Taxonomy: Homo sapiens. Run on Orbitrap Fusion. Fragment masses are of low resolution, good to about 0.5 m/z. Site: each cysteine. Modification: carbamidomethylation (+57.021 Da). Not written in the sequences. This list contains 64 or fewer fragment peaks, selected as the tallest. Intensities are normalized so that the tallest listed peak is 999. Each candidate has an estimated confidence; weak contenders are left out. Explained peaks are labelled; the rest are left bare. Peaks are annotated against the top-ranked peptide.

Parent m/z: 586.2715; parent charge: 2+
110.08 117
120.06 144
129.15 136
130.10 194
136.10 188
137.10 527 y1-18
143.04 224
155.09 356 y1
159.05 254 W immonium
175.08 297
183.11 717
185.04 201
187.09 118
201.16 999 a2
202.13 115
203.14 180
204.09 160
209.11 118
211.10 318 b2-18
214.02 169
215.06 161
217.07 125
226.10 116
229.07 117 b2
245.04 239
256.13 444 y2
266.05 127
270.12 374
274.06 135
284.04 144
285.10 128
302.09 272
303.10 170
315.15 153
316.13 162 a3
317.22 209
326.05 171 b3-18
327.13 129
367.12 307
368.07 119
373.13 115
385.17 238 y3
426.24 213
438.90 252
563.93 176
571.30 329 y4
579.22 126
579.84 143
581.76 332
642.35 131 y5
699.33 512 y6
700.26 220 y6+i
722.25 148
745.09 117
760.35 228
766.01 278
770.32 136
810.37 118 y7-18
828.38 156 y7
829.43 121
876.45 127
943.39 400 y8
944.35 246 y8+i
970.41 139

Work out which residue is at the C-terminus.
Lysine, written K.

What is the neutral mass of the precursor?
Multiplying (m/z − 1.00728) by 2 gives a neutral mass of 1170.528 Da.

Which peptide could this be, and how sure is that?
{"EVDEGAWETK[Label:13C(6)15N(2)]": 0.99}

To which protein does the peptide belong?
Protein LYRIC (MTDH, Q86UE4), residues 186 to 195.